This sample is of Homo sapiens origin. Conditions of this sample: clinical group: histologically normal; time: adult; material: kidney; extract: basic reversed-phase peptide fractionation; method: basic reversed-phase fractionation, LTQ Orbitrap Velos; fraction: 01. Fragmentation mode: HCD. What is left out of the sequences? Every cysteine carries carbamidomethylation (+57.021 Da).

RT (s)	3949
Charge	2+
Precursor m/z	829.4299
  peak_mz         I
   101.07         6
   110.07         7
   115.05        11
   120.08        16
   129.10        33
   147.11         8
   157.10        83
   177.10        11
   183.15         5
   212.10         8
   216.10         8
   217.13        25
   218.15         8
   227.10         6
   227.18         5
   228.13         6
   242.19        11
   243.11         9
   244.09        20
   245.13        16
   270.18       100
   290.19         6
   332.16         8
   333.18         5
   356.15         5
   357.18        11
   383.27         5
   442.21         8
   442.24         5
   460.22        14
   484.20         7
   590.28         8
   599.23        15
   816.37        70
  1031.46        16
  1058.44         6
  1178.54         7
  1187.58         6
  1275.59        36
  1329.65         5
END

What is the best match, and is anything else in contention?
[+43.0058]-LLLPFSQPEEQDAK
Confidence: 99%
Other possibilities: none in contention

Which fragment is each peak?
101.07	immonium Q
120.08	immonium F
129.10	a1
147.11	y1
157.10	b1
216.10	SQ internal
217.13	PF-CO internal
218.15	y2
227.10	PE internal
227.18	LL internal
242.19	a2
244.09	QD internal
245.13	PF internal
270.18	b2
332.16	PFS internal
333.18	y3
356.15	PEE internal
383.27	b3
460.22	PFSQ internal
484.20	QPEE internal
590.28	y5
599.23	PEEQD internal
816.37	y7
1031.46	y9
1178.54	y10
1275.59	y11

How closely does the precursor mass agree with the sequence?
Using the theoretical m/z of 829.4252, one obtains an error of +5.6 ppm.

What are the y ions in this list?
y1, y2, y3, y5, y7, y9, y10 and y11.

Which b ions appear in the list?
b1, b2 and b3.